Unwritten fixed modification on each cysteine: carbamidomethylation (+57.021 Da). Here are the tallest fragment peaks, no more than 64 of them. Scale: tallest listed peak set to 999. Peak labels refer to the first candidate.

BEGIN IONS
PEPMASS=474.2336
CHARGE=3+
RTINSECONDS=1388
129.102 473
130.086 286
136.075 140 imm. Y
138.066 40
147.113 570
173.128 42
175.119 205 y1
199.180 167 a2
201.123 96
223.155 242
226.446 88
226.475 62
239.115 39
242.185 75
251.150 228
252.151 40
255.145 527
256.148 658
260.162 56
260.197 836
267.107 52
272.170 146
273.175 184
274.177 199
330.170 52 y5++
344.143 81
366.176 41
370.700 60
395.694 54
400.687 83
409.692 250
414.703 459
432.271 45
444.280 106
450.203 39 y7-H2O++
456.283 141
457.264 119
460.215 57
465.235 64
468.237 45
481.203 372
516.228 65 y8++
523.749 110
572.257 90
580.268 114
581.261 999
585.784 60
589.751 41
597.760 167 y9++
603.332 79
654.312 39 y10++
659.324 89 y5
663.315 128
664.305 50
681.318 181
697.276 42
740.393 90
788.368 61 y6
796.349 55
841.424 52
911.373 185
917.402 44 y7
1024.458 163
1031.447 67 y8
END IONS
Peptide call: LIYNEEHEAFR (confidence 0.90)
Elemental formula: C64H93N17O20
Error: +0.5 ppm
Share of listed intensity explained: 11%
Cleavages seen: 7 of 10
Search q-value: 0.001
Measured neutral mass: 1419.679 Da
Further peaks fit a co-eluting peptide: HLDDVTHEVDIK/3 at m/z 474.24, with y1 147.113, b2 251.150, y2 260.197, b3 366.176, b4 481.203, b5 580.268, y5 603.332, b6 681.318, y6 740.393

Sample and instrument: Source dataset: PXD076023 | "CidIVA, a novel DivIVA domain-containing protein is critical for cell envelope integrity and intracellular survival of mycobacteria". Proteolysis was carried out with trypsin. Acquired on orbitrap with HCD.